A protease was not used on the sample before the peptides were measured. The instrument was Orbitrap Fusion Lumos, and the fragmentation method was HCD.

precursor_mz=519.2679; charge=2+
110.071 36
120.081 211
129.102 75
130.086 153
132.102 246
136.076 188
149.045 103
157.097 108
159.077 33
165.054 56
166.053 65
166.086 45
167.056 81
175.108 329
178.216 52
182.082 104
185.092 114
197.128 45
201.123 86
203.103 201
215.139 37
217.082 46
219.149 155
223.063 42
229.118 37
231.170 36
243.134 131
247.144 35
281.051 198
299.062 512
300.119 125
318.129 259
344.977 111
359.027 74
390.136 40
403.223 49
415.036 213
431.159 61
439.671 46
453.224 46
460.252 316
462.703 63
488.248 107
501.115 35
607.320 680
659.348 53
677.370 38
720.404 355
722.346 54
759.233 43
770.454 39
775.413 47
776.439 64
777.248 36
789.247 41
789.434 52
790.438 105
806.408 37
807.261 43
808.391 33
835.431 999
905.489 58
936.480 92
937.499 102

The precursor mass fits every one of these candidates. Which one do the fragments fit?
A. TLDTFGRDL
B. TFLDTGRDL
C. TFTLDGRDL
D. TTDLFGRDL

It's D: TTDLFGRDL.

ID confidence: 99%
Explained peaks: y1 132.10, y4 460.25, y5 607.32, y6 720.40, y7 835.43, y8 936.48, b2 203.10, b3 318.13, y2-H2O 229.12, b2-H2O 185.09, b3-H2O 300.12, a2 175.11, TD internal 217.08, immonium F 120.08